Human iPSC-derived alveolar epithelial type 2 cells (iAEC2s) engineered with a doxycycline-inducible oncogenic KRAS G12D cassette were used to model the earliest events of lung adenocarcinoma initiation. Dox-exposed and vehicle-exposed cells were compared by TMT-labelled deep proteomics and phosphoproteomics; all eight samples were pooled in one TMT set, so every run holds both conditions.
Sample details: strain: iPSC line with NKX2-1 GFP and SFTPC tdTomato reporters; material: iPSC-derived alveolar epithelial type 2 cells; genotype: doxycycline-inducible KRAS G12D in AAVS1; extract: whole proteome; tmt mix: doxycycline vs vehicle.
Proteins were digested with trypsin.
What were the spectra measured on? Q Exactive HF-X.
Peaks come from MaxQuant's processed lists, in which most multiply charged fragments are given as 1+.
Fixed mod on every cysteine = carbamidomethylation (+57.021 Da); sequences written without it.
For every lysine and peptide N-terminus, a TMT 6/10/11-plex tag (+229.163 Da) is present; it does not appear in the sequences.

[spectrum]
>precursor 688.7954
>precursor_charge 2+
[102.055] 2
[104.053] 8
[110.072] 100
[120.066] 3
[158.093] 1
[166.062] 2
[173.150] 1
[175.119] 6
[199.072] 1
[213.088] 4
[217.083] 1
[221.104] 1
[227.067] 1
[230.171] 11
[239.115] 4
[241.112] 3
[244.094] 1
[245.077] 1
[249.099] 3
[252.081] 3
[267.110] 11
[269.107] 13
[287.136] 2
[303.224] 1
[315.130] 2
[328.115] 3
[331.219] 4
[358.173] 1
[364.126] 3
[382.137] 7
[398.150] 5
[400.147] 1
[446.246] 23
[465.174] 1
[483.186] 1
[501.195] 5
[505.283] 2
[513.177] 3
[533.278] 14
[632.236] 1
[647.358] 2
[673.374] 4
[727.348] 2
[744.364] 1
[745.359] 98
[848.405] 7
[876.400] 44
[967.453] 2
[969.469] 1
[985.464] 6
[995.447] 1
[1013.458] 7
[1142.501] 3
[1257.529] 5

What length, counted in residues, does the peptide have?
The peptide is 10 residues long.

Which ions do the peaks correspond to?
y1	120.07
y4	501.20
y5	632.24
b1	331.22
b2	446.25
b3	533.28
b5	745.36
b6	876.40
b7	1013.46
b8	1142.50
b9	1257.53
y1-H2O	102.06
y2-H2O	217.08
y4-H2O	483.19
b5-H2O	727.35
b7-H2O	995.45
a1	303.22
a3	505.28
a6	848.41
a7	985.46
internal PD	213.09
internal ED-H2O	227.07
internal HE-CO	239.12
internal MH-CO	241.11
internal ED	245.08
internal HE-H2O	249.10
internal HE	267.11
internal MH	269.11
internal HED-H2O	364.13
internal HED	382.14
internal MHE	398.15
internal DMHE	513.18
imm M	104.05
imm H	110.07
whole tag	230.17

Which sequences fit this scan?
TDSPDMHEDT (confidence 99%)

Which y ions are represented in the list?
y1, y4 and y5.

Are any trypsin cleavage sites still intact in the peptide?
No missed cleavages.